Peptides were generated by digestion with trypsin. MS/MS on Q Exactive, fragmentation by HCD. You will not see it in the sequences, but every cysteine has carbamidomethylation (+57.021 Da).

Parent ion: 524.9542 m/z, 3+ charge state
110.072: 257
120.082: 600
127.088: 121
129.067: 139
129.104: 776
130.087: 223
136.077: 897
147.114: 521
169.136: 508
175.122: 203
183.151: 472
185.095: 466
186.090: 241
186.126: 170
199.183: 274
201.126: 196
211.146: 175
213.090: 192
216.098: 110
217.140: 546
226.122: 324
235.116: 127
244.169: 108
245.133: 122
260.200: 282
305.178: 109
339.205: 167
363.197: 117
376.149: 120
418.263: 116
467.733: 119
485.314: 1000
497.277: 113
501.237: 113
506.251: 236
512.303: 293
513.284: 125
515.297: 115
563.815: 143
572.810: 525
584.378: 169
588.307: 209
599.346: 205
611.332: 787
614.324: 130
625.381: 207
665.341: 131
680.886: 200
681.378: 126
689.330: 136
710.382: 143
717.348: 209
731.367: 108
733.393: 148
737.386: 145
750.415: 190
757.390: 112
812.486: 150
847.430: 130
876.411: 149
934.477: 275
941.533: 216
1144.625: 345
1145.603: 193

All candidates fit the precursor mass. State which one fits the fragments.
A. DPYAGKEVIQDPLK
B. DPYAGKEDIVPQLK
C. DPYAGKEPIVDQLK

The answer is B, DPYAGKEDIVPQLK.

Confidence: almost certain, 99%
Marked peaks:
* 485.314 = y4
* 136.077 = immonium Y
* 129.104 = y1-H2O
* 147.114 = y1
* 185.095 = a2
* 260.200 = y2
* 130.087 = y1-NH3
* 941.533 = y8
* 599.346 = y11^2+
* 680.886 = y12^2+
* 213.090 = b2
* 584.378 = y5
* 339.205 = int. PQL
* 812.486 = y7
* 376.149 = b3